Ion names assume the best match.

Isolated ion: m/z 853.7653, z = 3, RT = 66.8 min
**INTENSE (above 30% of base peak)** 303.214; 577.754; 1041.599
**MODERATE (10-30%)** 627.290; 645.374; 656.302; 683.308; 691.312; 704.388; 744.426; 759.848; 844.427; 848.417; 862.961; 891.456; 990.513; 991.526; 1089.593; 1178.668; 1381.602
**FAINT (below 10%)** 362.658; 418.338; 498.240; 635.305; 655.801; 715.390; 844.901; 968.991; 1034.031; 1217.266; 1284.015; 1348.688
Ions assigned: [(744.43, "y(7)"), (1041.60, "y(10) +PTV"), (1178.67, "y(11) +H"), (683.31, "b(6)"), (577.75, "b(10)^2"), (627.29, "b(11)^2 +V"), (655.80, "b(12)^2 +G"), (1381.60, "b(13) +A"), (691.31, "b(13)^2"), (759.85, "b(14)^2 +H"), (1034.03, "y(20)-H2O^2"), (656.30, "b(12)^2 isotope")]
Interpretation: RC[Carbamidomethyl]GTHAPGWMVGAHPTVAQGLVTR
Confidence: very likely
Mods: carbamidomethylation on C2
Calculated monoisotopic mass: 2558.2747 Da
Mass error: -0.2 ppm
Cleavages seen: 7 of 23
Observed mass: 2558.274 Da

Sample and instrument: Species sampled: Nematostella vectensis. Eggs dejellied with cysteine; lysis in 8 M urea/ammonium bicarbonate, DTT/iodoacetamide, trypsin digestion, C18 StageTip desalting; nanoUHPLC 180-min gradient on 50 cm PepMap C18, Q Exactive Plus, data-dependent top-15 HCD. For digestion, trypsin was used. Fragmentation: HCD.